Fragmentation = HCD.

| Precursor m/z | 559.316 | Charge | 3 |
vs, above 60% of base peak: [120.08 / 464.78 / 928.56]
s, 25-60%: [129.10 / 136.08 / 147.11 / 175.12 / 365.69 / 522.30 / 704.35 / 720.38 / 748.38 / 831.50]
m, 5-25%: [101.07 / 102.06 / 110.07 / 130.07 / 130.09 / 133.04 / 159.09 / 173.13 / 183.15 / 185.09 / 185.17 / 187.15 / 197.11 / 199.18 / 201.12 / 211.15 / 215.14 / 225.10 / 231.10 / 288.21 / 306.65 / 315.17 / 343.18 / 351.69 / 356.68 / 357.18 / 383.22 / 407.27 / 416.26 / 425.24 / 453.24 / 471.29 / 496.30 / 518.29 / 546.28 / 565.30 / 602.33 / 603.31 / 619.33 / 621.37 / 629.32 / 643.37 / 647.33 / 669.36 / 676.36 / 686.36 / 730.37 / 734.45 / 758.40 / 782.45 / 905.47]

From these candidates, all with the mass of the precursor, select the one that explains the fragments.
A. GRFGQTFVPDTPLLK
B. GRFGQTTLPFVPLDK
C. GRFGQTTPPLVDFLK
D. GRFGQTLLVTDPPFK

C

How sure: 0.99
What each peak is: 101.07: imm(Q), 120.08: imm(F), 129.10: y1-H2O+, 130.09: y1-NH3+, 147.11: y1+, 183.15: internal PL-CO, 197.11: b2-NH3+, 211.15: internal PL, 315.17: b6-H2O++, 365.69: b7-H2O++, 407.27: y3+, 416.26: y7++, 425.24: internal PLVD, 464.78: y8++, 518.29: a5+, 522.30: y4+, 546.28: b5+, 619.33: a6+, 629.32: b6-H2O+, 647.33: b6+, 669.36: internal PPLVDF, 720.38: a7+, 730.37: b7-H2O+, 734.45: y6+, 748.38: b7+, 831.50: y7+, 928.56: y8+